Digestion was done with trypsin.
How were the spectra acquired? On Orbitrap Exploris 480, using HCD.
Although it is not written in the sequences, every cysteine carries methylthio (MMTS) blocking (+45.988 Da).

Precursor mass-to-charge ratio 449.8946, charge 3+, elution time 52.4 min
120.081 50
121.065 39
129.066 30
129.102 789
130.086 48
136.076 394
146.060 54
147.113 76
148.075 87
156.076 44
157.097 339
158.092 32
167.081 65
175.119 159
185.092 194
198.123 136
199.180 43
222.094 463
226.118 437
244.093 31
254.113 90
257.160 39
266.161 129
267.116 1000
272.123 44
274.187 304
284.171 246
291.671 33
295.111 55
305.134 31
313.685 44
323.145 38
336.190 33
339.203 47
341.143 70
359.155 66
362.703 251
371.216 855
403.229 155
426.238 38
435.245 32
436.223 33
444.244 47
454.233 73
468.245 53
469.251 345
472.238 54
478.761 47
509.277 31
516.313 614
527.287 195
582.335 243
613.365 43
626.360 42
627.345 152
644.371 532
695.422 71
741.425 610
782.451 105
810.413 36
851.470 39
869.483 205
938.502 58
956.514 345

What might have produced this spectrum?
{"MYPSSSLLGQHK": "99%"}

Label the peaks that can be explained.
129.10 y1-H2O, 130.09 y1-NH3, 136.08 Imm-Y, 147.11 y1, 254.11 internal PSS-H2O, 266.16 y2-H2O, 267.12 a2, 272.12 internal PSS, 284.17 y2, 291.67 y5++, 295.11 b2, 323.15 internal GQH, 359.16 internal PSSS, 426.24 y8-H2O++, 435.25 y8++, 469.25 y4, 472.24 internal PSSSL, 478.76 y9++, 527.29 y10++, 582.34 y5, 695.42 y6, 782.45 y7, 851.47 y8-H2O, 869.48 y8, 938.50 y9-H2O, 956.51 y9

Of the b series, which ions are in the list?
b2.

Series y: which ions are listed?
y1, y2, y4, y5, y6, y7, y8, y9 and y10.

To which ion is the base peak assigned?
Peak m/z 267.116 -> a2: the first 2 residues (MY), charge 1+, minus CO.